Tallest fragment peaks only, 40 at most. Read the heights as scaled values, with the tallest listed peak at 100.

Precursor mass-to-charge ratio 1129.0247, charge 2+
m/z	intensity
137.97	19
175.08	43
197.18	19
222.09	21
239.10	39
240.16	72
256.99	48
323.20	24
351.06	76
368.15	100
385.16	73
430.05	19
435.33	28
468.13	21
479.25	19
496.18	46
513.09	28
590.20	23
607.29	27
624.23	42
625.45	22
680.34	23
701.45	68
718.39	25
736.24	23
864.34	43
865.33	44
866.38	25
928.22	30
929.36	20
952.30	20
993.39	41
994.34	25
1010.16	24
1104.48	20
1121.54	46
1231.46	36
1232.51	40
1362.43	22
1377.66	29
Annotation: 175.08 is y1, 222.09 is b2-18, 240.16 is b2, 351.06 is b3-17, 368.15 is b3, 435.33 is y3, 468.13 is a4, 479.25 is b4-17, 496.18 is b4, 607.29 is b5-17, 624.23 is b5, 680.34 is y10-18^2, 701.45 is y5, 864.34 is y6, 993.39 is y7, 994.34 is y7 isotope, 1104.48 is y8-17, 1121.54 is y8, 1377.66 is y10
Ranked matches:
- (-17.03)-QQQQQQQQQQEYHELFR	99%
Modified residues: cyclisation to pyroglutamate on the N-terminus
Elemental formula: C96H141N31O33
Theoretical neutral mass: 2256.0308 Da
Precursor mass error: +1.8 ppm
Intensity explained: 56%
Cleavages seen: 11 of 16
Neutral mass: 2256.035 Da
Residues the ladder does not order: Q1-Q2, H13-E14, L15-F16

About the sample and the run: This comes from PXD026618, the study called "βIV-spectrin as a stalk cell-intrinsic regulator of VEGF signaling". Organism: Mus musculus. The sample: material: endothelial cells. The mass spectrometer used for acquisition was Orbitrap Fusion Lumos. Fragment m/z values are accurate only to about 0.5.